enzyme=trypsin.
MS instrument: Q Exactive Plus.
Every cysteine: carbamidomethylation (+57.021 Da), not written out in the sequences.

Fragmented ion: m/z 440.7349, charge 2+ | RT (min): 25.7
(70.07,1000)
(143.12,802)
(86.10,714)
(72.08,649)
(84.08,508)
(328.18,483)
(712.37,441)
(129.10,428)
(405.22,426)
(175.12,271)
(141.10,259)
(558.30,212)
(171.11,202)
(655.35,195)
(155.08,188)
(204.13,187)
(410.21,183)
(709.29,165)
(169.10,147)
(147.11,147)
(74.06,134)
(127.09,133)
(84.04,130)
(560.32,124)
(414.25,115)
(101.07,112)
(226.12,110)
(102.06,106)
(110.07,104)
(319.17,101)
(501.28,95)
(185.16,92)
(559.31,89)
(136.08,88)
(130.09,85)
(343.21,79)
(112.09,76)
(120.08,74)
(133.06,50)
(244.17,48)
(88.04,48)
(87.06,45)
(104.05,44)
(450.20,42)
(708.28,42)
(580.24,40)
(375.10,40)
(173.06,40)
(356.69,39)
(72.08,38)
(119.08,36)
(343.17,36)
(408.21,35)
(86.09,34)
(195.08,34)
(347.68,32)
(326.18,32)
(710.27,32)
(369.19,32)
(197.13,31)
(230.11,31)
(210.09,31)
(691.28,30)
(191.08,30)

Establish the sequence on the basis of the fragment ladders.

For the precursor at m/z 440.7349 in charge state 2+, the neutral mass is 879.455 Da.

From the C-terminus, the y series, with water plus one proton (19.018) as its origin:
y1 175.12: +156.10 = R
y3 343.21: +168.09 = tentatively A + P, order unknown
y4 414.25: +71.04 = A
y5 501.28: +87.03 = S
y6 558.30: +57.02 = G
y7 655.35: +97.05 = P
y8 712.37: +57.02 = G
Remainder from the last y ion to MH+: 168.09 = tentatively A + P, order unknown

Reading the b ions from the N-terminus, with a proton (1.007) as the start:
b2 169.10: +168.09 = tentatively A + P, order unknown
b3 226.12: +57.02 = G

That gives <168.09>GPGSA<168.09>R; these steps do not settle the rest.

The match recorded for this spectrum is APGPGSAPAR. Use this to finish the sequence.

Gap 168.09 -> AP (168.090)
Gap 168.09 -> PA (168.090)
Whole peptide: calculated 879.456 Da, measured 879.455.

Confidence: 99%
Annotated peaks:
70.07	imm P
112.09	imm R-NH3
141.10	a2+
169.10	b2+
175.12	y1+
226.12	b3+
326.18	y3-NH3+
328.18	y7++
343.21	y3+
347.68	y8-H2O++
356.69	y8++
405.22	y9++
414.25	y4+
501.28	y5+
558.30	y6+
655.35	y7+
712.37	y8+